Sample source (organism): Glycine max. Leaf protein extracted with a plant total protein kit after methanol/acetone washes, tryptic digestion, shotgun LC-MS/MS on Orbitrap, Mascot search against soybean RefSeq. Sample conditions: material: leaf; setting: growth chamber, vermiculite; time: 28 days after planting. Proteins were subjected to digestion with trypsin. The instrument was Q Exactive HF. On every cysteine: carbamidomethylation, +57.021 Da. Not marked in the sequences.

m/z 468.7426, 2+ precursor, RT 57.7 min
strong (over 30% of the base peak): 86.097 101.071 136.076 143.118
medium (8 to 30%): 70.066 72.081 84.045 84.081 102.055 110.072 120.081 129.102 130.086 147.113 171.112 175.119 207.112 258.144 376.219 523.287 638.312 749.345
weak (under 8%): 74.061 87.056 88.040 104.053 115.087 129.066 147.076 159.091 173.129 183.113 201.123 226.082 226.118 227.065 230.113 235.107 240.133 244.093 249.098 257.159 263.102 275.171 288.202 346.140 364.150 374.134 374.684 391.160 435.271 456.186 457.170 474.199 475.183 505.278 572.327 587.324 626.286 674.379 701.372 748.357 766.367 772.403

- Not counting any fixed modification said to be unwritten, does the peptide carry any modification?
  The answer is no.

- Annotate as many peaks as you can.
  y1 = 147.113, y2 = 275.171, y3 = 376.219, y4 = 523.287, y5 = 638.312, y6 = 766.367, b2 = 171.112, y1-H2O = 129.102, y1-NH3 = 130.086, y2-H2O = 257.159, y2-NH3 = 258.144, y4-H2O = 505.278, y6-H2O = 748.357, y6-NH3 = 749.345, y6-H2O^2+ = 374.684, a2 = 143.118, internal TQ = 230.113, internal DF-CO = 235.107, internal QD = 244.093, internal DF = 263.102, internal DFT-H2O = 346.140, internal DFT = 364.150, internal QDF = 391.160, Imm-T = 74.061, Imm-Q-NH3 = 84.045, Imm-K-NH3 = 84.081, Imm-L/I = 86.097, Imm-D = 88.040, Imm-Q = 101.071, Imm-F = 120.081

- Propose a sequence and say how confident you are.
  GLQDFTQK
Estimated probability: 0.99

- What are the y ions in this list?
  y1, y2, y3, y4, y5 and y6.

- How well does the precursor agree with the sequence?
  The deviation from the calculated m/z of 468.7429 is -0.6 ppm.